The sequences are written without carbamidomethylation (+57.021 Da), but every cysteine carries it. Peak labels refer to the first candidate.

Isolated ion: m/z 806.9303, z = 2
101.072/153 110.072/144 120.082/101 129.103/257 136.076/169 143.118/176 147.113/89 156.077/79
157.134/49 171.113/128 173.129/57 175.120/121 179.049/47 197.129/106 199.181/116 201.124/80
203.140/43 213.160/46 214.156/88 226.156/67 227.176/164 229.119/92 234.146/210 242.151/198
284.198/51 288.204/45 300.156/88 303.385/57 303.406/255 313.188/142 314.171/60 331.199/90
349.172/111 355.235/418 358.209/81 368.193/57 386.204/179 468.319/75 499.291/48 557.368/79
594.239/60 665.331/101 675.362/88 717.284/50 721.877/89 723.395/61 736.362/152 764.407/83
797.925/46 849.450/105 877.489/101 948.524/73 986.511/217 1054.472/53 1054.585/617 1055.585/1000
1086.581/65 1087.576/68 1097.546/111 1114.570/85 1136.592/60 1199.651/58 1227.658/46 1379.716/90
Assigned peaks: [(147.113, "y1 +K"), (234.146, "y2 +S"), (349.172, "y3 +D"), (665.331, "y6 +GMK"), (736.362, "y7 +A"), (849.450, "y8 +L"), (986.511, "y9 +H"), (1114.570, "y10 +Q"), (1227.658, "y11 +I"), (721.877, "y14²⁺ +SGA"), (171.113, "b2 +GI"), (386.204, "b5 +SGA"), (499.291, "b6 +I"), (764.407, "b8 +QH"), (877.489, "b9 +L"), (948.524, "b10 +A"), (1136.592, "b12 +GM"), (1379.716, "b14 +KD"), (129.103, "y1-H2O"), (1097.546, "y10-NH3"), (368.193, "b5-H2O"), (143.118, "a2"), (358.209, "a5"), (797.925, "p-H2O²⁺"), (242.151, "int(GAI)"), (313.188, "int(AIQ)"), (101.072, "Imm-Q"), (110.072, "Imm-H")]
Top hit: GISGAIQHLAGMKDSK
Certainty: 0.99
PTMs: none; Elemental formula: C68H117N21O22S; Monoisotopic mass: 1611.8403 Da; Mass error: +3.6 ppm; Share of listed intensity explained: 41%; Source protein: LD07532p (wal, Q7KLW5); Position in protein: 289-304; Taxon: Drosophila melanogaster; Neutral mass: 1611.846 Da; Order taken from the database: G1-I2, S3-A5, G11-M12

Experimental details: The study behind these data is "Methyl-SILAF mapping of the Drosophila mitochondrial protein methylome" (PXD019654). The sample derives from Drosophila melanogaster. The digest was prepared with trypsin. Ion dissociation was performed by HCD.